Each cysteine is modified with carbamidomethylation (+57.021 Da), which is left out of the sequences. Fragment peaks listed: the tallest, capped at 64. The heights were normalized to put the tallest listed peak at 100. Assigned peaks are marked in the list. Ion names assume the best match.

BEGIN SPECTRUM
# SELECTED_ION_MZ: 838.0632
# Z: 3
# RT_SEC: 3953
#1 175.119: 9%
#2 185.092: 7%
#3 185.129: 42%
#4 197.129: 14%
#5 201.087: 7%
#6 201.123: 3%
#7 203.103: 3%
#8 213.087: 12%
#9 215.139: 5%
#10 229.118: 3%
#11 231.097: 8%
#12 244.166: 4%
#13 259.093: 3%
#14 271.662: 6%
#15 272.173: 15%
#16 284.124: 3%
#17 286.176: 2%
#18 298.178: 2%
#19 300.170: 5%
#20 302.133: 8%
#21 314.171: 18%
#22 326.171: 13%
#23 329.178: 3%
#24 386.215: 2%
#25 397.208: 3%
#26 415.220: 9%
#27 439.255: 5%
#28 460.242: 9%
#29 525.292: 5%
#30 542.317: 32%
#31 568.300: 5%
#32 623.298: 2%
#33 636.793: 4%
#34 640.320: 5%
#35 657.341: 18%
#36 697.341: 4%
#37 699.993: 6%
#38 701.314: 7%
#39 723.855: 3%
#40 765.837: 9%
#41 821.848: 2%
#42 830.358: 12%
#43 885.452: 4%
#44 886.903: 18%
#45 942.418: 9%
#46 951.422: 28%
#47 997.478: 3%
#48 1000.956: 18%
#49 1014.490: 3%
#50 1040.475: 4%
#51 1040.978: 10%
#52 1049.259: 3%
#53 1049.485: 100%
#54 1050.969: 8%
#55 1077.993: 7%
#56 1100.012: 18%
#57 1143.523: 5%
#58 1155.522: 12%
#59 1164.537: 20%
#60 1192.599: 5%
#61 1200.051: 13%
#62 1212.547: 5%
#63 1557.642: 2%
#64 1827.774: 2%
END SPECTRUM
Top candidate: no peptide assigned
Measured neutral mass: 2511.168 Da

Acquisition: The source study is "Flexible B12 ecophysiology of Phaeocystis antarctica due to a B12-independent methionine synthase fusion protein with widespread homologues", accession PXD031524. The sample was prepared from Phaeocystis antarctica. Protease: trypsin. The instrument used was Q Exactive.